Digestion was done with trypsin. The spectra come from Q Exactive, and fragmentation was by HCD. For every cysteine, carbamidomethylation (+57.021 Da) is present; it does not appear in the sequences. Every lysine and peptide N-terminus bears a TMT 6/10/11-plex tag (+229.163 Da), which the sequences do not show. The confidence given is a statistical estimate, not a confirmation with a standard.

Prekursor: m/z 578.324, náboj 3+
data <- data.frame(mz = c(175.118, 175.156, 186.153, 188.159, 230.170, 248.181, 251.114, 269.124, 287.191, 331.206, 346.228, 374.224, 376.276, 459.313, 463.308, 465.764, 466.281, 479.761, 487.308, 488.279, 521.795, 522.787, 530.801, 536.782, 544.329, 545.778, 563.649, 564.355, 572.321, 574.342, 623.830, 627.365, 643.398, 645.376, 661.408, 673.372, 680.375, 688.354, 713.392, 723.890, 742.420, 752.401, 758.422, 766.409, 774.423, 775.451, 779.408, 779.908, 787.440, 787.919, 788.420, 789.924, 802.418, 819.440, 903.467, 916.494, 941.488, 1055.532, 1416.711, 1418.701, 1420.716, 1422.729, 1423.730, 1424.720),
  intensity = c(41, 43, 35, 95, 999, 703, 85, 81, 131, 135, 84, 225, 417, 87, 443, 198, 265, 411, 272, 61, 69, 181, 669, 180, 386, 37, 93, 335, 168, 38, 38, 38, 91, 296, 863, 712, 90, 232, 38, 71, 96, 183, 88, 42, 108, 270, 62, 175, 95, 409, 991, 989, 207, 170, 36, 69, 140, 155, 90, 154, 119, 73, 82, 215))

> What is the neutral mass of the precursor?
Taking the proton mass 1.00728 off the m/z and then multiplying by 3 gives 1731.950 Da.

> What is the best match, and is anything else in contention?
GSLGEERNPTSK
Match probability: 99%

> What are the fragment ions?
| m/z | ion |
|---|---|
| 230.170 | tag ion |
| 661.408 | y4 |
| 673.372 | b5 |
| 530.801 | y7^2 |
| 463.308 | y2 |
| 376.276 | y1 |
| 479.761 | b7^2 |
| 544.329 | b4 |
| 564.355 | y3 |
| 645.376 | a5 |
| 487.308 | b3 |
| 775.451 | y5 |
| 466.281 | y6^2 |
| 374.224 | b2 |
| 802.418 | b6 |
| 536.782 | b8^2 |
| 572.321 | p-18^3 |
| 1055.532 | b8-17 |
| 941.488 | b7-17 |
| 331.206 | y4^2 |
| 287.191 | b1 |
| 774.423 | a6 |
| 643.398 | y4-18 |
| 680.375 | y10^2 |
| 758.422 | y5-17 |
| 459.313 | a3 |
| 346.228 | a2 |
| 723.890 | y11^2 |
| 521.795 | y7-18^2 |
| 623.830 | y9^2 |

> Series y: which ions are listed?
y1, y2, y3, y4, y5, y6, y7, y9, y10 and y11.

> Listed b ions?
b1, b2, b3, b4, b5, b6, b7 and b8.